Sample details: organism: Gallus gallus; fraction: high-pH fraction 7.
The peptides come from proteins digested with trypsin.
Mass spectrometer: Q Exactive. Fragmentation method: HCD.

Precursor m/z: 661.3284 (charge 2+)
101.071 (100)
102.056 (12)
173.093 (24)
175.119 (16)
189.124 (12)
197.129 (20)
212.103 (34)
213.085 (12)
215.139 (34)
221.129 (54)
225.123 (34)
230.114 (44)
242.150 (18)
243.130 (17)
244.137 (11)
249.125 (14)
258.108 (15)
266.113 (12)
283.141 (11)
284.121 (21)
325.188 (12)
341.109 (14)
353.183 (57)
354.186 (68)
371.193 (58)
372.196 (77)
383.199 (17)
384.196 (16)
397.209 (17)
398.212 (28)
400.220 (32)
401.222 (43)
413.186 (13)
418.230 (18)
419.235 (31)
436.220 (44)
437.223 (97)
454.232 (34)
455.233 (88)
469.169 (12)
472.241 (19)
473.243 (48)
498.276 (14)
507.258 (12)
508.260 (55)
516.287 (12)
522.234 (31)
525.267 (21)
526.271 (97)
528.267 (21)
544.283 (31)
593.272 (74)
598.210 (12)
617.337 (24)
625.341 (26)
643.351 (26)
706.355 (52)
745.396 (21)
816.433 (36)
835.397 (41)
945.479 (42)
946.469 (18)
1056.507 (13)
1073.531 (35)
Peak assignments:
y1+	175.119
y5+	617.337
y6+	745.396
y7+	816.433
y8+	945.479
y8++	473.243
y9+	1073.531
b2+	249.125
y9-NH3+	1056.507
y9-H2O++	528.267
a2+	221.129
Imm-Q	101.071
Imm-E	102.056
Possible identities: {"TFQEAQSQLNR": "near certain, 99%"}
Molecular formula: C55H88N18O20
Monoisotopic mass: 1320.6422 Da
Mass error: +0.0 ppm
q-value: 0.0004
Source protein: Talin-1 (TLN1, P54939)
Observed mass: 1320.642 Da
Order taken from the database: T1-F2, S7-N10
Likely also present: EDNQEIASMER, 2+, precursor 661.29. Ions: y4+ 522.234, y5+ 593.272, y6+ 706.355, y7+ 835.397